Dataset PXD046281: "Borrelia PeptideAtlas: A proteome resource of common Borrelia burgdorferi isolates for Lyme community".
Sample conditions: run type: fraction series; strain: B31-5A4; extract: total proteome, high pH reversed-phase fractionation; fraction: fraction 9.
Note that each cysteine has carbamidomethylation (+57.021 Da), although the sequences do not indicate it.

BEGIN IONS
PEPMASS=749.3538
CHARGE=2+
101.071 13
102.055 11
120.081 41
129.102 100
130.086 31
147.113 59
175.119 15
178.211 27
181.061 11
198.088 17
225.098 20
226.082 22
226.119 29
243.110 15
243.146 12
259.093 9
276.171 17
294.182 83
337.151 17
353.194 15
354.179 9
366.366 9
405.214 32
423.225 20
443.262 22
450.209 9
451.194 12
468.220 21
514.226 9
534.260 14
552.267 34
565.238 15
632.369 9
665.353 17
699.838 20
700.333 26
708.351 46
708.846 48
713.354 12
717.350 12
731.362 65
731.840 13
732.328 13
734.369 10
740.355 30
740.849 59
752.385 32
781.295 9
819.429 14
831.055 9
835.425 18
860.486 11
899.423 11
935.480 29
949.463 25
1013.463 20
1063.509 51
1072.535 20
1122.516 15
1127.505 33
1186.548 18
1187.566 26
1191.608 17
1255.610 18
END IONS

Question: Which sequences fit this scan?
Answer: QNKNNM[Oxidation]SLEEFK, 99%

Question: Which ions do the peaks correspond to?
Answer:
- a1, 101.071
- Imm-E, 102.055
- Imm-F, 120.081
- y1-18, 129.102
- y1-17, 130.086
- y1, 147.113
- b2-18, 225.098
- b2-17, 226.082
- b2, 243.110
- internal-NK, 243.146
- internal-EE, 259.093
- y2-18, 276.171
- y2, 294.182
- b3-18, 353.194
- b3-17, 354.179
- y3-18, 405.214
- y3, 423.225
- y7^2+, 450.209
- b4-17, 468.220
- y4-18, 534.260
- y4, 552.267
- y5, 665.353
- precursor-64^2+, 717.350
- y6-18, 734.369
- precursor-18^2+, 740.355
- precursor-17^2+, 740.849
- y6, 752.385
- y7-64, 835.425
- y7, 899.423
- y8-64, 949.463
- y8, 1013.463
- y9-64, 1063.509
- y9, 1127.505
- y10-64, 1191.608
- y10, 1255.610

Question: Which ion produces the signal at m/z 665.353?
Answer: m/z 665.353 is y5: the last 5 residues (LEEFK), charge 1+.

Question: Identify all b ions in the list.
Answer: b2.